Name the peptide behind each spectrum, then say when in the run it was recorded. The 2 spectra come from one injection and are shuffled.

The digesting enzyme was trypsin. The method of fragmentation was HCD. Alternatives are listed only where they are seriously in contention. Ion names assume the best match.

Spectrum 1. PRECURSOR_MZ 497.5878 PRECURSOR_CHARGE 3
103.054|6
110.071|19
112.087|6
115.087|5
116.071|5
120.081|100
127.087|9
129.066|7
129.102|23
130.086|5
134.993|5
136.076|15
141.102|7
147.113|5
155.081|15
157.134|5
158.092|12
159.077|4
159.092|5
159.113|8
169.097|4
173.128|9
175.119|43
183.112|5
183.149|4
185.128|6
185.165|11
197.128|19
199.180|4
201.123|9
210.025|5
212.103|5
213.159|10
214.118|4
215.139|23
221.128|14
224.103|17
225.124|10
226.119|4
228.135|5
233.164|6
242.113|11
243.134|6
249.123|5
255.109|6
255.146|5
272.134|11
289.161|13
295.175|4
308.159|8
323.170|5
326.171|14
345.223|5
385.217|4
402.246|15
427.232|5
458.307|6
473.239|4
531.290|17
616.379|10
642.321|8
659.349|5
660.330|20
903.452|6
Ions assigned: {"y1 +R": 175.119, "y2 +N": 289.161, "y3 +I": 402.246, "y4 +E": 531.290, "y5 +Q[+0.9840]": 660.330, "y8 +GSV": 903.452, "b2 +EL": 243.134, "y1-NH3": 158.092, "y2-NH3": 272.134, "y3-NH3": 385.217, "y5-H2O": 642.321, "b2-H2O": 225.124, "b3-H2O": 326.171, "b4-H2O": 473.239, "a2": 215.139, "internal PG-CO": 127.087, "internal PG": 155.081, "internal TF-CO": 221.128, "internal PGS-H2O": 224.103, "internal IN": 228.135, "internal PGS": 242.113, "internal TF": 249.123, "Imm-R-NH3": 112.087, "Imm-F": 120.081}
Best match: ELTFPGSVQ[+0.9840]EINR, very high
tR = 46.1 min

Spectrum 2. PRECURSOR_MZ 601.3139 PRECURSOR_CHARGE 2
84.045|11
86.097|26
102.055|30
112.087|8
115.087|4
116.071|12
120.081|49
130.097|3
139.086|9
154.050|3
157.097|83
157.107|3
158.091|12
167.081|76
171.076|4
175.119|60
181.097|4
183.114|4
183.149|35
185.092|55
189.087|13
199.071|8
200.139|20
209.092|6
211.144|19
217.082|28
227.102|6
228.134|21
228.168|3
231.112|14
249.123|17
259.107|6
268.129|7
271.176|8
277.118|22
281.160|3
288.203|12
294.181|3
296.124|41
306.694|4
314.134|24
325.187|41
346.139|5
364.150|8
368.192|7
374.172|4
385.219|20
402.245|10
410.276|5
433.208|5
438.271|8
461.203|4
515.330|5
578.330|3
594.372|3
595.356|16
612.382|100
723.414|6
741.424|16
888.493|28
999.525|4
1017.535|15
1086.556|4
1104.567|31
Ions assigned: {"y1 +R": 175.119, "y2 +L": 288.203, "y3 +N": 402.245, "y4 +I": 515.330, "y5 +P": 612.382, "y5++": 306.694, "y6 +E": 741.424, "y7 +F": 888.493, "y8 +E": 1017.535, "y9 +S": 1104.567, "b2 +PS": 185.092, "b3 +E": 314.134, "b4 +F": 461.203, "y1-H2O": 157.107, "y1-NH3": 158.091, "y2-NH3": 271.176, "y3-NH3": 385.219, "y5-NH3": 595.356, "y6-H2O": 723.414, "y8-H2O": 999.525, "y9-H2O": 1086.556, "b2-H2O": 167.081, "b3-H2O": 296.124, "a2": 157.097, "a4": 433.208, "internal PI-CO": 183.149, "internal SE-CO": 189.087, "internal SE-H2O": 199.071, "internal IN-CO": 200.139, "internal EP-H2O": 209.092, "internal PI": 211.144, "internal SE": 217.082, "internal EP": 227.102, "internal IN": 228.134, "internal EF-CO": 249.123, "internal EF-H2O": 259.107, "internal EF": 277.118, "internal PIN": 325.187, "internal SEF-H2O": 346.139, "internal SEF": 364.150, "internal FEP": 374.172, "internal PINL": 438.271, "Imm-E-H2O": 84.045, "Imm-L/I": 86.097, "Imm-E": 102.055, "Imm-R-NH3": 112.087, "Imm-F": 120.081}
Best match: PSEFEPINLR, very high
tR = 49.5 min